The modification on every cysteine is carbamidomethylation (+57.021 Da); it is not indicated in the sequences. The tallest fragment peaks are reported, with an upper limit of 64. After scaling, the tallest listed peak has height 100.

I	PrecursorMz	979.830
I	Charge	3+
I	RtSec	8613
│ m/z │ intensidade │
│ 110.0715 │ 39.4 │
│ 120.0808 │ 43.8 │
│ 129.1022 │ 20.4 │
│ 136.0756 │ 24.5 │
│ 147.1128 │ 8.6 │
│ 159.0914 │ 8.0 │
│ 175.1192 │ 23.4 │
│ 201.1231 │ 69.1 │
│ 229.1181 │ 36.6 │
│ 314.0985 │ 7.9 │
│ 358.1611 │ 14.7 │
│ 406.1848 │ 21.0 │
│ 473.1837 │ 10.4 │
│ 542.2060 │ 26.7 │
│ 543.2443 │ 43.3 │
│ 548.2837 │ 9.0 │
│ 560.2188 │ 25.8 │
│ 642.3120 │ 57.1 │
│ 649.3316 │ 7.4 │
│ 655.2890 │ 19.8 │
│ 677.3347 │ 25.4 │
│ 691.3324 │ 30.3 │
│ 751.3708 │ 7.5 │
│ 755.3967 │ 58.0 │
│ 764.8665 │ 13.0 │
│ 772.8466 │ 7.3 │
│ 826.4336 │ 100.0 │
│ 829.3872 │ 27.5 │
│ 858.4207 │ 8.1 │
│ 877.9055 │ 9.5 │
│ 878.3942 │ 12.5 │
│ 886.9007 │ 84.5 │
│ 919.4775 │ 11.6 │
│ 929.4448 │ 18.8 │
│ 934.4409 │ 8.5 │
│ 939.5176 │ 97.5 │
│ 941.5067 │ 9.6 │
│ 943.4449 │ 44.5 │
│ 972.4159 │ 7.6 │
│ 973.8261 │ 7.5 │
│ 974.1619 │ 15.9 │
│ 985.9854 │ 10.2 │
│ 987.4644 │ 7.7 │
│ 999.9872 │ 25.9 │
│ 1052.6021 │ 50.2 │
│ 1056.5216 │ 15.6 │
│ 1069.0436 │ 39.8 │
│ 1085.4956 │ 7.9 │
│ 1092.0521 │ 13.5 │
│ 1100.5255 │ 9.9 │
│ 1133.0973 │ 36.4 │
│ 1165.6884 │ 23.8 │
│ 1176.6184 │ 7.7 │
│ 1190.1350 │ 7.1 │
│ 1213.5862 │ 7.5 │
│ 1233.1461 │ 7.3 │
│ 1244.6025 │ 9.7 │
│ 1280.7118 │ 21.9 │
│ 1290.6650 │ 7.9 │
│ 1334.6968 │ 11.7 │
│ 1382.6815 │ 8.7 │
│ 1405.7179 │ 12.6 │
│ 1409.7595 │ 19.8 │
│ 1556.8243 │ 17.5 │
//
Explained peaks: 175.1192 y_1 +R, 406.1848 y_3 +CA, 543.2443 y_4 +H, 642.3120 y_5 +V, 755.3967 y_6 +I, 826.4336 y_7 +A, 939.5176 y_8 +L, 1052.6021 y_9 +L, 1165.6884 y_10 +L, 1280.7118 y_11 +D, 1409.7595 y_12 +E, 1556.8243 y_13 +F, 919.4775 y_16 2+ +SGH, 1069.0436 y_19 2+ +GEL, 1133.0973 y_20 2+ +K, 1233.1461 y_22 2+ +SI, 1290.6650 y_23 2+ +D, 229.1181 b_2 +DI, 358.1611 b_3 +E, 473.1837 b_4 +D, 560.2188 b_5 +S, 858.4207 b_8 +IKG, 987.4644 b_9 +E, 1244.6025 b_12 +LSG, 691.3324 b_13 2+ +H, 764.8665 b_14 2+ +F, 829.3872 b_15 2+ +E, 886.9007 b_16 2+ +D, 943.4449 b_17 2+ +L, 999.9872 b_18 2+ +L, 1056.5216 b_19 2+ +L, 1092.0521 b_20 2+ +A, 542.2060 b_5-H2O, 655.2890 b_6-H2O, 877.9055 b_16-H2O 2+, 878.3942 b_16-NH3 2+, 934.4409 b_17-H2O 2+, 201.1231 a_2, 973.8261 parent-H2O 3+, 974.1619 parent-NH3 3+, 110.0715 immonium H, 120.0808 immonium F
Top candidate: DIEDSIKGELSGHFEDLLLAIVHCAR (secure)
Modifications: only the fixed ones
Formula: C128H205N35O42S
Calculated monoisotopic mass: 2936.4702 Da
Backbone bonds with an ion: 22 of 25
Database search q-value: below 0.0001
From protein: Annexin A3 (Anxa3, O35639)
Species: Mus musculus
Order taken from the database: D1-I2, S11-G12, C24-A25
Probably mixed in: SVAALLAGTTEAILTPFER (2+, m/z 980.54): 548.2837 y_4, 649.3316 y_5, 1176.6184 y_10, 1334.6968 y_12

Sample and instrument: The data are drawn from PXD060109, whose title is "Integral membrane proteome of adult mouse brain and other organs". Organism of origin: Mus musculus. Membrane preparations extracted with 100 mM Na2CO3 pH 11, pellets solubilized in ComplexioLyte91, short SDS-PAGE, in-gel tryptic digestion; nanoLC C18 reversed-phase, LTQ Orbitrap XL (also Q Exactive HF-X), label-free quantification. Recorded for this sample: genotype: wild type; material: lung; extract: integral membrane fraction (carbonate-extracted); time: adult. Digest: trypsin.